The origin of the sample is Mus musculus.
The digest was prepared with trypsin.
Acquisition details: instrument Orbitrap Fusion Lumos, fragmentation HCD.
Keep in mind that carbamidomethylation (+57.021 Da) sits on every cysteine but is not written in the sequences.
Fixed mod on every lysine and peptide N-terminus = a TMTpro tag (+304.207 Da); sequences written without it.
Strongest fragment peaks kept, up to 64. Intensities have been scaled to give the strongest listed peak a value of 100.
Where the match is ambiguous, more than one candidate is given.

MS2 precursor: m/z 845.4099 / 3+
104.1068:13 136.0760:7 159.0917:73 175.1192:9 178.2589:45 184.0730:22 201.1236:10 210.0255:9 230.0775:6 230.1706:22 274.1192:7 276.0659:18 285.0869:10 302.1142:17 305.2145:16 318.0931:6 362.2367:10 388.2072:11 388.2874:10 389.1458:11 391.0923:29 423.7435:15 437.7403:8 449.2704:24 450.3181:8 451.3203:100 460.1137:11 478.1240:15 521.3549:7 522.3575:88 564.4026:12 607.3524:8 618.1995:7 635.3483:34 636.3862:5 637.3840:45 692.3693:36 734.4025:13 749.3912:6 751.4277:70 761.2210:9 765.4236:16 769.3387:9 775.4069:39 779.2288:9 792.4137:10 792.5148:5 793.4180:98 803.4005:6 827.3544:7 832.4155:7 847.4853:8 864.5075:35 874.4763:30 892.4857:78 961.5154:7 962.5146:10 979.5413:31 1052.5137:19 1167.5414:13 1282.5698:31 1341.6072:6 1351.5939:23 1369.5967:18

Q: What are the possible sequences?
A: GSWGTVCDDSWDLNDAK
Chance of being right: 0.99
Alternatives: none close

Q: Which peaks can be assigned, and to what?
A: 451.3203 is y1; 522.3575 is y2; 637.3840 is y3; 751.4277 is y4; 864.5075 is y5; 979.5413 is y6; 362.2367 is b1; 449.2704 is b2; 635.3483 is b3; 692.3693 is b4; 793.4180 is b5; 892.4857 is b6; 1052.5137 is b7; 1167.5414 is b8; 1282.5698 is b9; 1369.5967 is b10; 734.4025 is y4-NH3; 847.4853 is y5-NH3; 962.5146 is y6-NH3; 775.4069 is b5-H2O; 874.4763 is b6-H2O; 1351.5939 is b10-H2O; 607.3524 is a3; 765.4236 is a5; 1341.6072 is a10; 201.1236 is int(TV); 230.0775 is int(ND); 274.1192 is int(SW); 276.0659 is int(CD); 302.1142 is int(WD); 318.0931 is int(DDS); 389.1458 is int(DSW); 391.0923 is int(CDD); 478.1240 is int(CDDS); 159.0917 is W immonium; 305.2145 is intact tag

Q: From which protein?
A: Scavenger receptor cysteine-rich type 1 protein M130 (Cd163, Q2VLH6), residues 949 to 965.

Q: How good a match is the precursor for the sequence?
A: Against the calculated m/z of 845.4086, the error is +1.5 ppm.